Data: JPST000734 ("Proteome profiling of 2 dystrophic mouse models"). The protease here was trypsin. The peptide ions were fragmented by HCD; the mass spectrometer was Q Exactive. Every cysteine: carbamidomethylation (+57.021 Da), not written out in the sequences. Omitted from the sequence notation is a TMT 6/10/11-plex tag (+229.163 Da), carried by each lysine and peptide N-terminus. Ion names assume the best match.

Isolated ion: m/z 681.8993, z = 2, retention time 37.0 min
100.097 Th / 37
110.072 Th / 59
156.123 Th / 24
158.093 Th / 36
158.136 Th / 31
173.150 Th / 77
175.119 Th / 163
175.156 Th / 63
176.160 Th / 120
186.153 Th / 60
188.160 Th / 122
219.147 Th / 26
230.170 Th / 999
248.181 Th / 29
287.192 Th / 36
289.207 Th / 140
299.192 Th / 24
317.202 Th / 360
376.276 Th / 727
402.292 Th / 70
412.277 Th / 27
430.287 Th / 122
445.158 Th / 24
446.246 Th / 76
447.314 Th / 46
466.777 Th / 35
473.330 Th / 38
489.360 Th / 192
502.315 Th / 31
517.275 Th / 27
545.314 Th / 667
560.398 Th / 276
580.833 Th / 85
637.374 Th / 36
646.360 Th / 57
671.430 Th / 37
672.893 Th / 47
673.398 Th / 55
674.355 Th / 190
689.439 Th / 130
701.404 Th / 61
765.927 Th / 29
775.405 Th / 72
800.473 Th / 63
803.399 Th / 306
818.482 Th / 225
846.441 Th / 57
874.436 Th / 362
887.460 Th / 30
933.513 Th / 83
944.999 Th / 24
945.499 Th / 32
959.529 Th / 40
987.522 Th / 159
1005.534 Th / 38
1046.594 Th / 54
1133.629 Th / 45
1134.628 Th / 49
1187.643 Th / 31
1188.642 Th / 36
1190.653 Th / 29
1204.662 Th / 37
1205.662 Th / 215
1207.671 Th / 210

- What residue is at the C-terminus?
  K (lysine).

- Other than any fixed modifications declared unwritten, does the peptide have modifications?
  Modifications to report: none.

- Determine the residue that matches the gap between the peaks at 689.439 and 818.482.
  The spacing of 129.043 matches glutamate (E), whose residue mass is 129.043.

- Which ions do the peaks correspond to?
  * 376.276 = y1
* 489.360 = y2
* 560.398 = y3
* 689.439 = y4
* 818.482 = y5
* 933.513 = y6
* 1046.594 = y7
* 317.202 = b1
* 430.287 = b2
* 545.314 = b3
* 674.355 = b4
* 803.399 = b5
* 874.436 = b6
* 987.522 = b7
* 671.430 = y4-H2O
* 800.473 = y5-H2O
* 412.277 = b2-H2O
* 289.207 = a1
* 402.292 = a2
* 646.360 = a4
* 775.405 = a5
* 846.441 = a6
* 959.529 = a7
* 672.893 = precursor-H2O++
* 445.158 = DEEA internal
* 230.170 = whole tag
* 673.398 = precursor-H2O++ isotope

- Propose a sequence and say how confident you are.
  SLDEEAIK, probability 99%

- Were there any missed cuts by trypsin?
  No.

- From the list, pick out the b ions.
  b1, b2, b3, b4, b5, b6 and b7.